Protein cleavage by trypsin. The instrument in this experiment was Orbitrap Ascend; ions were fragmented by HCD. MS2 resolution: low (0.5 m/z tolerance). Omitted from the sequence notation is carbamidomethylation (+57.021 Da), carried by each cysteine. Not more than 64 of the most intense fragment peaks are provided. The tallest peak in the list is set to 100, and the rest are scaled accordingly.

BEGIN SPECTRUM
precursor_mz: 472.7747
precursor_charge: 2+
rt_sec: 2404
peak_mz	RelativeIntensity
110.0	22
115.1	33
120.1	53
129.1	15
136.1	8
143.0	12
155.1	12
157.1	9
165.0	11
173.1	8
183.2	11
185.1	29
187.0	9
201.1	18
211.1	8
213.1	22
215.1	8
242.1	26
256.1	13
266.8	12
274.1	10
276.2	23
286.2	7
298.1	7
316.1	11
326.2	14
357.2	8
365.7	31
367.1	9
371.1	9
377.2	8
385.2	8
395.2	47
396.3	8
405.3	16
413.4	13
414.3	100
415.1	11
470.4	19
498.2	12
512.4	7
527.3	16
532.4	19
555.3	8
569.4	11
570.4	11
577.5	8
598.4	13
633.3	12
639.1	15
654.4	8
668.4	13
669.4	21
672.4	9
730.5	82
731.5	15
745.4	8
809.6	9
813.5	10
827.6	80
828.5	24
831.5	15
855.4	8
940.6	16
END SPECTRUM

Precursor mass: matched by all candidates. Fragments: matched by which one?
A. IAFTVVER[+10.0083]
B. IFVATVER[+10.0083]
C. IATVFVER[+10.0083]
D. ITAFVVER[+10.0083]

D

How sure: very high
Interpreted peaks: {"120.1": "Imm-F", "185.1": "y1", "187.0": "a2", "215.1": "b2", "286.2": "b3", "365.7": "y6++", "395.2": "y3-H2O", "396.3": "y3-H2O iso1", "413.4": "y3", "512.4": "y4", "532.4": "b5", "730.5": "y6", "731.5": "y6 iso1", "813.5": "y7-H2O", "831.5": "y7"}